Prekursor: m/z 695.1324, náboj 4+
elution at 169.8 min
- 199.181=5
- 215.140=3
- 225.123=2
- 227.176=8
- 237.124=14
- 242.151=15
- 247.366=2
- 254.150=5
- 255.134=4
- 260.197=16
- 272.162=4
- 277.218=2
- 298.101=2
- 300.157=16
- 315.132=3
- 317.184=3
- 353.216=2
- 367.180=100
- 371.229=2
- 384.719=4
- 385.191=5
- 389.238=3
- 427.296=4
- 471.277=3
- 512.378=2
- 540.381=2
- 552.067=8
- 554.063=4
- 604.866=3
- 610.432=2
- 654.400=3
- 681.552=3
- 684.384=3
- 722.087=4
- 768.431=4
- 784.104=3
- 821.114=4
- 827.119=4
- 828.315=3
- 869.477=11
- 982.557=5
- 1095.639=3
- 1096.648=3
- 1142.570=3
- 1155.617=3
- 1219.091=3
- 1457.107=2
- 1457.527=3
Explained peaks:
260.20 → y2 +LK
389.24 → y3 +E
768.43 → y6 +HEI
384.72 → y6²⁺
869.48 → y7 +T
982.56 → y8 +L
1095.64 → y9 +I
604.87 → y10²⁺ +I
654.40 → y11²⁺ +V
684.38 → y17³⁺
722.09 → y18³⁺ +I
784.10 → y20³⁺ +GE
300.16 → b3 +DAL
371.23 → y3-H2O
272.16 → a3
315.13 → int. QGE
1096.65 → y9 isotope
Proposed peptides:
1) DALQGEIEDLEKEVIILTHEIELK (confident, 99%)
PTMs: none | Monoisotopic mass: 2776.4746 Da | Precursor error: +9.3 ppm | Backbone bonds with an ion: 12 of 23 | From protein: Uncharacterized protein (NEMVEDRAFT_v1g246748, A7SQE6) | Protein positions: 1103-1126 | Species: Nematostella vectensis | Precursor neutral mass: 2776.500 Da

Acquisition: The origin of the sample is Nematostella vectensis. Sample conditions: material: whole polyps (3 females pooled); strain: North Carolina population; treatment: control (20 °C, normal conditions). The protease here was trypsin. The instrument was Q Exactive, and the fragmentation method was HCD.